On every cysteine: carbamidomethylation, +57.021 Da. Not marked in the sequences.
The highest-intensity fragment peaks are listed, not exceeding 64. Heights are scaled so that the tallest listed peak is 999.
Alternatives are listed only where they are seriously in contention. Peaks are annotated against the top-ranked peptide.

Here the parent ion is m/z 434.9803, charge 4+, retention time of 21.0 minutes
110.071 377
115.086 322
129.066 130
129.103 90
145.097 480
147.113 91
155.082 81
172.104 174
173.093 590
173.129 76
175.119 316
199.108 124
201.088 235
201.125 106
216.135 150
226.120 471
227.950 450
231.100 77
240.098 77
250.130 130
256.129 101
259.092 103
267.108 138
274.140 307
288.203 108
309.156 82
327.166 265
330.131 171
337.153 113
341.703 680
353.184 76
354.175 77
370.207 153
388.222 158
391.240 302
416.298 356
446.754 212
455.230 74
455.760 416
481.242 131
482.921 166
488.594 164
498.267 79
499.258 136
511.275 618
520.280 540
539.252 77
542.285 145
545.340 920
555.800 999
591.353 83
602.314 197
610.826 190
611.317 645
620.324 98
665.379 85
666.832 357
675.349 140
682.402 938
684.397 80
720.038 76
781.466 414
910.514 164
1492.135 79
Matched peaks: 110.071 imm H, 145.097 a2, 155.082 b2-H2O, 173.093 b2, 175.119 y1, 199.108 internal TP, 201.088 internal AQ(deam), 226.120 internal PQ, 231.100 internal Q(deam)E-CO, 256.129 b3-H2O, 259.092 internal Q(deam)E, 267.108 internal HE, 274.140 b3, 288.203 y2, 309.156 internal TPQ-H2O, 327.166 internal TPQ, 330.131 internal AQ(deam)E, 341.703 y5 2+, 353.184 b4-H2O, 354.175 internal PQQ, 391.240 y6 2+, 416.298 y3, 446.754 y7-H2O 2+, 455.760 y7 2+, 481.242 b5-H2O, 488.594 y12 3+, 499.258 b5, 511.275 y8-H2O 2+, 520.280 y8 2+, 545.340 y4, 555.800 y9 2+, 610.826 y10-H2O 2+, 611.317 y10-NH3 2+, 665.379 y5-NH3, 675.349 y11-NH3 2+, 682.402 y5, 781.466 y6, 910.514 y7
Proposed peptide: TATPQQAQ(deam)EVHEKLR
Match confidence: confident, 99%
PTMs: deamidation on Q8
Molecular formula: C73H121N23O26
Matched intensity: 77%
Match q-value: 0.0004

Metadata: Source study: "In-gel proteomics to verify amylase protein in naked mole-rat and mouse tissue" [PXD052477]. Species in the dataset: Mus musculus and Heterocephalus glaber. Recorded for this sample: extract: in-gel tryptic digest. The protease used was trypsin. Tandem mass spectra were obtained on Orbitrap Exploris 480 by means of HCD fragmentation.